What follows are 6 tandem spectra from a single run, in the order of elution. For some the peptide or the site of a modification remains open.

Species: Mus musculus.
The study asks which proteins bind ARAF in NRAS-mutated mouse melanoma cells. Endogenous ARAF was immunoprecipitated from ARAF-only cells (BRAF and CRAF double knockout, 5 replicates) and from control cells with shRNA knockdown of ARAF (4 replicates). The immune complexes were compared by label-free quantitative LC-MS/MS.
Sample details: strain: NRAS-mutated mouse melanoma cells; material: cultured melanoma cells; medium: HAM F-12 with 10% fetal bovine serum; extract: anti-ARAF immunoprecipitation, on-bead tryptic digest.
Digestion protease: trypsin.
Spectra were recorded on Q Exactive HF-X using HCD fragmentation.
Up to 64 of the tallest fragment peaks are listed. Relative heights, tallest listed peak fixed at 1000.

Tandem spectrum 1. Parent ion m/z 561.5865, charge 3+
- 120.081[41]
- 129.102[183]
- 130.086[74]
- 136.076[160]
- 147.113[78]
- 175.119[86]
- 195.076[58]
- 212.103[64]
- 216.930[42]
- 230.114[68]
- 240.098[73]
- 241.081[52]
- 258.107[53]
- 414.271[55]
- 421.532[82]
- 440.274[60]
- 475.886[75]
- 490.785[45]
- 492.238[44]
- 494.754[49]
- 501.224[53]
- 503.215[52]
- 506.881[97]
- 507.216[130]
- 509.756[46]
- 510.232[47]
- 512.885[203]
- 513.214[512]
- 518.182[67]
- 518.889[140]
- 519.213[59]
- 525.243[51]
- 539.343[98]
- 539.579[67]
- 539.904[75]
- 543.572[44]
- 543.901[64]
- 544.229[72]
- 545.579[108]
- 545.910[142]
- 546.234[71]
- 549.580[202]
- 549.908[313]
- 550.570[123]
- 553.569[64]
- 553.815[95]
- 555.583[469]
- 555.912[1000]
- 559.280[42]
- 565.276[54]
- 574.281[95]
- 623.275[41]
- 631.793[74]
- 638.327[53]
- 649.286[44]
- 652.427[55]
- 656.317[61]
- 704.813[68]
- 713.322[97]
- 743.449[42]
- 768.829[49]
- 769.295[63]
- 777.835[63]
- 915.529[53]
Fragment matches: 129.102: y1-18 | 130.086: y1-17 | 136.076: Y immonium | 147.113: y1 | 230.114: a2 | 240.098: b2-18 | 241.081: b2-17 | 258.107: b2 | 421.532: y11(3+) | 440.274: y3 | 475.886: y12(3+) | 490.785: y9(2+) | 539.343: y4 | 555.583: prec-18(3+) | 555.912: prec-17(3+) | 623.275: y11-17(2+) | 631.793: y11(2+) | 652.427: y5 | 704.813: y12-17(2+) | 713.322: y12(2+) | 768.829: b13(2+) | 777.835: y13(2+)
Peptide: QEYDESGPSIVHRK, carrying a calcium ion in place of two protons (+37.947 Da) at an undetermined site - good

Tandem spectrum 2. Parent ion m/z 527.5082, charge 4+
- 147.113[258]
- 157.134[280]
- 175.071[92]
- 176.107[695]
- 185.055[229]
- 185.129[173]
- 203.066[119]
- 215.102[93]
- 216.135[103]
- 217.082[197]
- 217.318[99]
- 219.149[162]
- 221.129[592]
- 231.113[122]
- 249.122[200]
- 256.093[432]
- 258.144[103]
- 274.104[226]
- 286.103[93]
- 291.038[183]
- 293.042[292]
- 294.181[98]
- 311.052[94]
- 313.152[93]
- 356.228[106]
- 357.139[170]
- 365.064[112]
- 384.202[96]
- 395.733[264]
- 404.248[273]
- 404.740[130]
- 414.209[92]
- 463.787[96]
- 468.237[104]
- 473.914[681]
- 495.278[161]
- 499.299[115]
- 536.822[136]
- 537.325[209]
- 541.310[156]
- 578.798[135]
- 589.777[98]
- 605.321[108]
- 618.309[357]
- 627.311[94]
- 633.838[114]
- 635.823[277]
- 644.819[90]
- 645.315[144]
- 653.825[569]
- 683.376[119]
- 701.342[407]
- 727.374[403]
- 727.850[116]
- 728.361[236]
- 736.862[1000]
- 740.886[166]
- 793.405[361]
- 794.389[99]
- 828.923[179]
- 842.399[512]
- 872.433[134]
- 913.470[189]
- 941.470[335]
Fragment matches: 147.113: y1 | 157.134: internal-AI-28 | 175.071: internal-DS-28 | 185.055: internal-DS-18 | 185.129: internal-AI | 203.066: internal-DS | 215.102: internal-VN(deam) | 216.135: internal-SK | 217.082: internal-TD | 221.129: a2 | 231.113: b2-18 | 249.122: b2 | 256.093: internal-DSA-18 | 258.144: y2-18 | 274.104: internal-DSA | 404.248: y3 | 541.310: y4 | 578.798: y10(2+) | 627.311: y11-17(2+) | 635.823: y11(2+) | 701.342: y12(2+) | 727.374: y6 | 727.850: y13-18(2+) | 736.862: y13(2+) | 793.405: y14(2+) | 828.923: y15(2+) | 842.399: y7 | 872.433: y16(2+) | 941.470: y8
Peptide: FTDSAIAMNSKVN(deam)GEHKEK - firm

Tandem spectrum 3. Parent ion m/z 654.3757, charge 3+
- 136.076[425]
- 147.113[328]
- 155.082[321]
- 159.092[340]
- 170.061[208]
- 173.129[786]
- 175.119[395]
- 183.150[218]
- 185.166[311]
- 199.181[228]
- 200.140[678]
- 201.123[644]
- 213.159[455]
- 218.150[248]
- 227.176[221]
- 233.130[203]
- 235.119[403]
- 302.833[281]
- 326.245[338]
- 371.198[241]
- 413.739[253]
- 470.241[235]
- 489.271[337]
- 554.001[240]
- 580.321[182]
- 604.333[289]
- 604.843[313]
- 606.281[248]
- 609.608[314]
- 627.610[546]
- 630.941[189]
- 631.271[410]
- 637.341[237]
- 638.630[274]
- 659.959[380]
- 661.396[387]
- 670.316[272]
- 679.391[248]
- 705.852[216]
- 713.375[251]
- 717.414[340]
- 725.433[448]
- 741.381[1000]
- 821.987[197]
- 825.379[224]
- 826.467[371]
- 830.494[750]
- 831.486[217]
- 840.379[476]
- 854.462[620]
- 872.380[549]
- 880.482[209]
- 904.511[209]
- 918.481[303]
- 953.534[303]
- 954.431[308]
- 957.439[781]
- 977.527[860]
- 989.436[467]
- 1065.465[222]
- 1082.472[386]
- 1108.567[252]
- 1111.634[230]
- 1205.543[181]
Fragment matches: 155.082: b2 | 175.119: y1 | 554.001: y16(3+) | 661.396: y13(2+) | 821.987: y16-17(2+) | 830.494: y16(2+)
Peptide: GPFPLQVVSVGGPAR(me)GRPR - speculative / GPFPLQVVSVGGPARGR(me)PR - speculative
Too few site-determining ions to place the modification firmly.

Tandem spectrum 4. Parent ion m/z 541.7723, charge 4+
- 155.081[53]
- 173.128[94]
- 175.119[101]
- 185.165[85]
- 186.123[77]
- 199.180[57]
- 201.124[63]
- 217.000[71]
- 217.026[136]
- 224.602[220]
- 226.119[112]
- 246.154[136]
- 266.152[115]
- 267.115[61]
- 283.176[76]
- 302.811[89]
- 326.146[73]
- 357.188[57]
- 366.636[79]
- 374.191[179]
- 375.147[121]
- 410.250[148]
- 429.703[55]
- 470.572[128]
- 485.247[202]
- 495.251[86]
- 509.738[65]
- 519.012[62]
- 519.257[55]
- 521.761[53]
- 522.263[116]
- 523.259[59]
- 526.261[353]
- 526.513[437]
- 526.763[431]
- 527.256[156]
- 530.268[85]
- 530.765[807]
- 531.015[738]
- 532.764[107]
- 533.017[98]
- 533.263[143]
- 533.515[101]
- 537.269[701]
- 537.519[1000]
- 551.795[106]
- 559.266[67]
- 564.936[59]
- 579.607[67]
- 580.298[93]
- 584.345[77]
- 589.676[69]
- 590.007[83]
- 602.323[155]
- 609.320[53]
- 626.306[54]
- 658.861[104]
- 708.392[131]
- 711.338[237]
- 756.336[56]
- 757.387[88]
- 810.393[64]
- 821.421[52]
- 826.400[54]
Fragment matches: 155.081: b2 | 175.119: y1 | 246.154: y2 | 266.152: y4(2+) | 357.188: y3-18 | 366.636: b7-17(2+) | 374.191: y6(2+) | 375.147: b7(2+) | 410.250: b4 | 429.703: y7-18(2+) | 495.251: y8(2+) | 537.269: prec-18(4+) | 537.519: prec-17(4+) | 551.795: y9(2+) | 602.323: y10(2+) | 658.861: y11(2+) | 708.392: y12(2+) | 757.387: y13-17(2+)
Peptide: GPVREGDVLTLLESEREAR with a calcium ion in place of two protons (+37.947 Da); the site is not settled - good

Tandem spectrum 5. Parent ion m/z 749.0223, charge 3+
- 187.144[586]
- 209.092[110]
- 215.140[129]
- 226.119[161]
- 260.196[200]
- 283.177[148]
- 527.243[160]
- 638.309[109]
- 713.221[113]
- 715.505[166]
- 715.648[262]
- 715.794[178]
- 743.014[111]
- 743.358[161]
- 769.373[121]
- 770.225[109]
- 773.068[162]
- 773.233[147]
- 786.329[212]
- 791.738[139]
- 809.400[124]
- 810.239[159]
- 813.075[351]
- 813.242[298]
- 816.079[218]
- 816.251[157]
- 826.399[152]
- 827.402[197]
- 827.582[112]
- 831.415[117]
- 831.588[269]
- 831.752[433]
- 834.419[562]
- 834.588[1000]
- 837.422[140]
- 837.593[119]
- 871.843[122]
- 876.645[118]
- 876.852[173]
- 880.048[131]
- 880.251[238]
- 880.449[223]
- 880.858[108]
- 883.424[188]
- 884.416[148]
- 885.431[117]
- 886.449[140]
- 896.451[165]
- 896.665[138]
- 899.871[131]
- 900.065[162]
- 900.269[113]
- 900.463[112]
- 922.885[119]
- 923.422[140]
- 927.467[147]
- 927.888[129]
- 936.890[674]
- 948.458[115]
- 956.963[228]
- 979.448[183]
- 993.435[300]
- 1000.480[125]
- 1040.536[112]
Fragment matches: -
Peptide: not identified

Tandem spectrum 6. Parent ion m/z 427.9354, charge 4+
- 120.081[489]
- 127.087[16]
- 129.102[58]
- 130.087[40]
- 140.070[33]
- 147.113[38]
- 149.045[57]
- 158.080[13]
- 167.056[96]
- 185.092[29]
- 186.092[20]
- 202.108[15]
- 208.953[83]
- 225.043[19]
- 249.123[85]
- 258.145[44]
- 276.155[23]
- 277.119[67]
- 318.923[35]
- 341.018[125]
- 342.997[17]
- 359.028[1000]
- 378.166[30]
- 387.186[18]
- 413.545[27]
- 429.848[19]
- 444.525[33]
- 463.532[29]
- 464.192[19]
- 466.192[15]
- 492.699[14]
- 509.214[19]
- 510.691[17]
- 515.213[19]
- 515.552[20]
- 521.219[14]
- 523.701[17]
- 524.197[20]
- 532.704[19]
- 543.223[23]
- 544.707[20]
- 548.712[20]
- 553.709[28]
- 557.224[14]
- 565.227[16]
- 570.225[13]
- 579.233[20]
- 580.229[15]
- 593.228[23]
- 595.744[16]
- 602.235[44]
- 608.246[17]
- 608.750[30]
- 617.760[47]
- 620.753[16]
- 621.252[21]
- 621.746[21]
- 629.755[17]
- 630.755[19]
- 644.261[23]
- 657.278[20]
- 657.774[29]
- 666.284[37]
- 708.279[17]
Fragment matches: 120.081: F immonium | 129.102: y1-18 | 130.087: y1-17 | 147.113: y1 | 249.123: a2 | 258.145: y2-18 | 276.155: y2 | 277.119: b2 | 378.166: b3 | 523.701: y8-18(2+) | 524.197: y8-17(2+) | 532.704: y8(2+) | 608.750: y10-18(2+) | 617.760: y10(2+) | 657.278: y11-18(2+) | 657.774: y11-17(2+) | 666.284: y11(2+)
Peptide: FETPGIMQFTNEEK, carrying a calcium ion in place of two protons (+37.947 Da) at an undetermined site - tentative